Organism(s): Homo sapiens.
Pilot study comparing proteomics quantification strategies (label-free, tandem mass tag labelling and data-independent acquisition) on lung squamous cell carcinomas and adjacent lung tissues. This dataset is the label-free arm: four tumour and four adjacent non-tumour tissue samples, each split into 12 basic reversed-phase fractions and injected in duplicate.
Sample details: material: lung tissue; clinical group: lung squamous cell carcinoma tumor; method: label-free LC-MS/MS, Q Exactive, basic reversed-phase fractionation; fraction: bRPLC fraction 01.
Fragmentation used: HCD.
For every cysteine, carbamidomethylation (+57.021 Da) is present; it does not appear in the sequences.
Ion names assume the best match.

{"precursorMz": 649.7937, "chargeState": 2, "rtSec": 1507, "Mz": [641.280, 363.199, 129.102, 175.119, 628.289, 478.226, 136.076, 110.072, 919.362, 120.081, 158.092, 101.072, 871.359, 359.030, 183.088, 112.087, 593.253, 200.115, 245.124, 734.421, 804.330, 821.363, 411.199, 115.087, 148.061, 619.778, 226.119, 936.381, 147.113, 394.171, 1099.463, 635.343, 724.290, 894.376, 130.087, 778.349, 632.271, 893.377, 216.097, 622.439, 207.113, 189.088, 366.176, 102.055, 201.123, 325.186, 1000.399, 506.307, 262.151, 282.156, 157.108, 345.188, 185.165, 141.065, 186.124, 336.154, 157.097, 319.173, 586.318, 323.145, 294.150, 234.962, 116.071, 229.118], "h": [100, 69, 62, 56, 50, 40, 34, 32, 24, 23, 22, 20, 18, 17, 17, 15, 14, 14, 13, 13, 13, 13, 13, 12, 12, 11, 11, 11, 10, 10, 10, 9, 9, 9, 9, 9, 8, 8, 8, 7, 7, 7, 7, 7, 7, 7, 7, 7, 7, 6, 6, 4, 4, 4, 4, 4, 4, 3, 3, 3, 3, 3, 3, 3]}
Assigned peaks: 102.055: imm. E; 112.087: imm. R-NH3; 120.081: imm. F; 157.108: y1-H2O; 158.092: y1-NH3; 175.119: y1; 189.088: internal TS; 200.115: b1; 201.123: internal VE-CO; 229.118: internal VE; 245.124: y2-NH3; 262.151: y2; 282.156: b2-NH3; 345.188: y3-H2O; 363.199: y3; 411.199: b3-NH3; 478.226: y4; 593.253: y5; 641.280: precursor-NH3^2; 724.290: y6; 804.330: b6-NH3; 821.363: b6; 871.359: y7; 919.362: b7-NH3; 936.381: b7; 1000.399: y8; 1099.463: y9
Peptide matches:
1. (carb)-RVEFMDDTSR [0.99]
Modifications: carbamylation on the N-terminus | Elemental formula: C52H83N17O20S | Error: +0.6 ppm | Bond coverage: 9 of 9 | Protein match: Small ribosomal subunit protein eS28 (RPS28, P62857) | Order not fixed by the main ion series: none